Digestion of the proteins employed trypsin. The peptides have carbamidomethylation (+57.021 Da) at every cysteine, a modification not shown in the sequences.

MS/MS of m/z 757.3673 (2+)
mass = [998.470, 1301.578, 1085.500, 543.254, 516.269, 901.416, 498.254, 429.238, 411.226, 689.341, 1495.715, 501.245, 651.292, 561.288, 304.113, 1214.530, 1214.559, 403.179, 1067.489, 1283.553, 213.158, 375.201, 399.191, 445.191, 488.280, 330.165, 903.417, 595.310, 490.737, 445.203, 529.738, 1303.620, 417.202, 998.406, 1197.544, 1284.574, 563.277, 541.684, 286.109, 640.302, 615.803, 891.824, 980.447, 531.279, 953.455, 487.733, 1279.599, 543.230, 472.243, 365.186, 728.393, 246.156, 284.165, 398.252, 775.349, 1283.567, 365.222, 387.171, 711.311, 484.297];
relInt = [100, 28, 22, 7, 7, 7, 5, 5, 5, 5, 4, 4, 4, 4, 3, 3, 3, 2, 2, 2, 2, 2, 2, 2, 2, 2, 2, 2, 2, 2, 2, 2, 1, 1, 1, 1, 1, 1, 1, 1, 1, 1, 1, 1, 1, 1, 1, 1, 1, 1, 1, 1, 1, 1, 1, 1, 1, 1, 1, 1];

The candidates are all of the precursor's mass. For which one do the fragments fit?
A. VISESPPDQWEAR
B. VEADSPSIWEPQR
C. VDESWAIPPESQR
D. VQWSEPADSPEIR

Candidate A: VISESPPDQWEAR.

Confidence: near certain, 99%
Peak labels: 213.158 b2+ | 246.156 y2+ | 304.113 SES internal | 330.165 ISE internal | 375.201 y3+ | 411.226 b4-H2O+ | 417.202 ISES internal | 429.238 b4+ | 490.737 y8-H2O++ | 498.254 b5-H2O+ | 516.269 b5+ | 543.254 y9++ | 561.288 y4+ | 595.310 b6-H2O+ | 651.292 y11++ | 689.341 y5+ | 901.416 y7+ | 953.455 b9+ | 980.447 y8-H2O+ | 998.470 y8+ | 1067.489 y9-H2O+ | 1085.500 y9+ | 1214.530 y10+ | 1283.567 y11-H2O+ | 1284.574 y11-NH3+ | 1301.578 y11+